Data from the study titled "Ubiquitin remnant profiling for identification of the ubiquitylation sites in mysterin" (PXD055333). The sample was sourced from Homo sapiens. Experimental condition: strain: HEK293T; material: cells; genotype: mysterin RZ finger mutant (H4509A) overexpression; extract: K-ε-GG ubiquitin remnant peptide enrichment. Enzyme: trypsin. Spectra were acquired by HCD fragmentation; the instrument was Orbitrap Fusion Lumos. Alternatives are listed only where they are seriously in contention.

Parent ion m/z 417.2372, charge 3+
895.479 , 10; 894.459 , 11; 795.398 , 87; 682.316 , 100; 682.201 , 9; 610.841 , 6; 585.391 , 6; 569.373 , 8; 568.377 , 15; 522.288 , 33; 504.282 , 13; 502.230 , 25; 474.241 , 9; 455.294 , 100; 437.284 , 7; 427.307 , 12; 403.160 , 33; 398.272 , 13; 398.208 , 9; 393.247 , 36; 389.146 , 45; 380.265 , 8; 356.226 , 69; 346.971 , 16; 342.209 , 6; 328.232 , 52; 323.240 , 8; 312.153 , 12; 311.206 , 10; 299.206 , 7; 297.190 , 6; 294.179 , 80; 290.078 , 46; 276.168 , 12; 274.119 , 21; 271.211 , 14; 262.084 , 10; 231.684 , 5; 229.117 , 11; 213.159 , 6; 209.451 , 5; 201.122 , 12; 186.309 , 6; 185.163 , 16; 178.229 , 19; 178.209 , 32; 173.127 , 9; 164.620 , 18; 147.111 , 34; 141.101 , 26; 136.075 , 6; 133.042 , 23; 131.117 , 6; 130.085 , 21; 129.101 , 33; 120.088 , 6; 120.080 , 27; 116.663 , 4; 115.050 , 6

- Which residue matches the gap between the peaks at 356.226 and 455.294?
  It works out to 99.068, which fits valine (V) (residue mass 99.068).

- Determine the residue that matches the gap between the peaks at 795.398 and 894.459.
  Measured gap 99.061 versus residue mass 99.068: a match to valine (V).

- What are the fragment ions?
  - y1 +K, 147.111
- y2 +F, 294.179
- y3 +V, 393.247
- y4 +E, 522.288
- y5 +C[Carbamidomethyl], 682.316
- y6 +L, 795.398
- y6++, 398.208
- y7 +V, 894.459
- y8++ +L, 504.282
- b3 +NKL, 356.226
- b4 +V, 455.294
- b5 +L, 568.377
- y1-H2O, 129.101
- y1-NH3, 130.085
- y2-H2O, 276.168
- b4-H2O, 437.284
- a3, 328.232
- int. LV-CO, 185.163
- int. EV-CO, 201.122
- int. LV, 213.159
- int. EV, 229.117
- int. C[Carbamidomethyl]E-CO, 262.084
- int. LC[Carbamidomethyl], 274.119
- int. C[Carbamidomethyl]E, 290.078
- int. C[Carbamidomethyl]EV, 389.146
- int. LC[Carbamidomethyl]E, 403.160
- int. VLC[Carbamidomethyl]E, 502.230
- immonium F, 120.080
- immonium C(cam), 133.042

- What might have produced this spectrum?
  NKLVLC[Carbamidomethyl]EVFK
Chance of being right: 99%